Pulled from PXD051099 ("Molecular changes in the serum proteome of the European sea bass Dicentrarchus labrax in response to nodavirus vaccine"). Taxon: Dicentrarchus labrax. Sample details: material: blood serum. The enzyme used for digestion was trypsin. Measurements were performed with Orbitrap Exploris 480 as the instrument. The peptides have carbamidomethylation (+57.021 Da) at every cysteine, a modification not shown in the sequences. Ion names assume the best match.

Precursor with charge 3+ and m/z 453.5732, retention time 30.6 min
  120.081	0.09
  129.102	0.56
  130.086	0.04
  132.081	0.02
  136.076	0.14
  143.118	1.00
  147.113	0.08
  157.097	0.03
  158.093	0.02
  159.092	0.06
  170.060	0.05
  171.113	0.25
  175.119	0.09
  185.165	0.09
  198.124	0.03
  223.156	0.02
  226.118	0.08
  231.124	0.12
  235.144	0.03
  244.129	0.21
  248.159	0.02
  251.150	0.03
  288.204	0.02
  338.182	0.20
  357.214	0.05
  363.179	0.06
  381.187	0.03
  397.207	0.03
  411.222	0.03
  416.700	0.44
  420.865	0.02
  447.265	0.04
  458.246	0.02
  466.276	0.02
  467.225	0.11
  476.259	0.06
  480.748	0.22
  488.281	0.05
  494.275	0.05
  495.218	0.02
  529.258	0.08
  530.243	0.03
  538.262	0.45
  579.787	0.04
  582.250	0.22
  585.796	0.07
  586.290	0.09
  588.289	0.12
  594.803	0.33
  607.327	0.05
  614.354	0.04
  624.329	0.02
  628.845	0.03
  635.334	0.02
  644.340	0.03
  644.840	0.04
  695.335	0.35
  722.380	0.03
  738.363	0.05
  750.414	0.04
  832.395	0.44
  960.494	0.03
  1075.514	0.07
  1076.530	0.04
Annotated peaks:
  175.12 y1+
  338.18 y2+
  467.23 y3+
  582.25 y4+
  695.34 y5+
  832.40 y6+
  416.70 y6++
  960.49 y7+
  480.75 y7++
  1075.51 y8+
  538.26 y8++
  594.80 y9++
  644.34 y10++
  171.11 b2+
  158.09 y1-NH3+
  529.26 y8-H2O++
  585.80 y9-H2O++
  586.29 y9-NH3++
  635.33 y10-H2O++
  143.12 a2+
  223.16 int(HI-CO)
  244.13 int(DK)
  251.15 int(HI)
  357.21 int(IDK)
  381.19 int(DKH)
  494.28 int(IDKH)
  495.22 int(HIDE)
  136.08 immonium Y
  644.84 y10++ isotope
Proposed sequence: AVIDKHIDEYR [99%]
Modified residues: none | Elemental formula: C60H95N17O19 | Theoretical neutral mass: 1357.6990 Da | Precursor mass error: -0.9 ppm | Bonds covered: 10 of 10 | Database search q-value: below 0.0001 | Precursor neutral mass: 1357.698 Da | Order not fixed by the main ion series: none